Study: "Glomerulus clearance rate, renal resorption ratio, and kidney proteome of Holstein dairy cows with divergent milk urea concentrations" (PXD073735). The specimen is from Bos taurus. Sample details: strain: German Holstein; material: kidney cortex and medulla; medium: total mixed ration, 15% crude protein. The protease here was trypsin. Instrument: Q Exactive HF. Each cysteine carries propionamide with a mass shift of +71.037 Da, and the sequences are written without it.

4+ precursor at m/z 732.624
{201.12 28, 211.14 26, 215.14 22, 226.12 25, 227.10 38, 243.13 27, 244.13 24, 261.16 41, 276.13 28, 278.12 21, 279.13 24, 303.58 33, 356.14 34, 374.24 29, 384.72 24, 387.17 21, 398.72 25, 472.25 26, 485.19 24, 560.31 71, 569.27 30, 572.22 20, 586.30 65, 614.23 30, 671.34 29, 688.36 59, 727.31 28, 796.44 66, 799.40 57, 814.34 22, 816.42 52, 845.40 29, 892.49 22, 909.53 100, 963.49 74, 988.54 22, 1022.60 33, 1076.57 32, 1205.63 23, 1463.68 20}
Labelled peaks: y2 +NK at 261.16; y3 +L at 374.24; y5 +GE at 560.31; y6 +Q at 688.36; y7 +Q at 816.42; y8 +F at 963.49; y9 +L at 1076.57; y10 +E at 1205.63; y12 +EE at 1463.68; y14²⁺ +PE at 845.40; b3 +GPA at 226.12; b5 +FV at 472.25; b6 +N at 586.30; b8 +PL at 796.44; b9 +I at 909.53; b10 +L at 1022.60; y2-NH3 at 244.13; y4-H2O²⁺ at 243.13; y6-NH3 at 671.34; y7-NH3 at 799.40; b6-NH3 at 569.27; b9-NH3 at 892.49; internal PL at 211.14; internal PE at 227.10; internal FQ at 276.13; internal PEE at 356.14; internal PEEE at 485.19; internal PEEEE at 614.23
Likeliest peptide: GPAFVNPLILESPEEEELFQQGELNK (confidence 0.99)
Monoisotopic mass: 2926.4600 Da
Bond coverage: 16 of 25
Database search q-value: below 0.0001
Species: Bos taurus
Order not fixed by the main ion series: G1-A3, F4-V5, P7-L8, E11-S12, P13-E14, G22-E23, N25-K26